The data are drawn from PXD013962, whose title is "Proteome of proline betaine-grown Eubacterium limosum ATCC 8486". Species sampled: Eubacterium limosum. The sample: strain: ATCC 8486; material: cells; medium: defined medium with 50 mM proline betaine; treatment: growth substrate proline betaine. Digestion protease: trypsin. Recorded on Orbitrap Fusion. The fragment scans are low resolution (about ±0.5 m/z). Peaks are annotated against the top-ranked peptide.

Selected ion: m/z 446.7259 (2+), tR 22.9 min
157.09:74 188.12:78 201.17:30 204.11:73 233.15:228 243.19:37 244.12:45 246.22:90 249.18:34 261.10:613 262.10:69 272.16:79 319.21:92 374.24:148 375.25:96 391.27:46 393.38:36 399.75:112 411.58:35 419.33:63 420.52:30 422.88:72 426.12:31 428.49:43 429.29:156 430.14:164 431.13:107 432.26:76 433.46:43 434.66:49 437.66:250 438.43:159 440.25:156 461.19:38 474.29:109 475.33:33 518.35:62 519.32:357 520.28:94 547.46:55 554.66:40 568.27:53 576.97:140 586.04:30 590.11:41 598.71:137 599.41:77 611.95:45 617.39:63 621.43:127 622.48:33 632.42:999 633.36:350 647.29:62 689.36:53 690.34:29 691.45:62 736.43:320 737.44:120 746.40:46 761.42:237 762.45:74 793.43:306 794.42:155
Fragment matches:
| m/z | ion |
|---|---|
| 204.11 | y2 |
| 319.21 | y3 |
| 519.32 | y5 |
| 632.42 | y6 |
| 761.42 | y7 |
| 261.10 | b2 |
| 374.24 | b3 |
| 461.19 | b4 |
| 689.36 | b6 |
| 746.40 | b7 |
| 243.19 | b2-H2O |
| 233.15 | a2 |
| 437.66 | precursor-H2O^2 |
| 520.28 | y5 13C |
| 633.36 | y6 13C |
| 690.34 | b6 13C |
| 762.45 | y7 13C |
Peptide: MEISIN(deam)GK
Confidence: 99%
Next best: none found
Elemental formula: C37H65N9O14S | Monoisotopic mass: 891.4372 Da | Cleavages seen: 7 of 7 | Neutral mass: 891.437 Da | Residues whose order the peaks leave open: none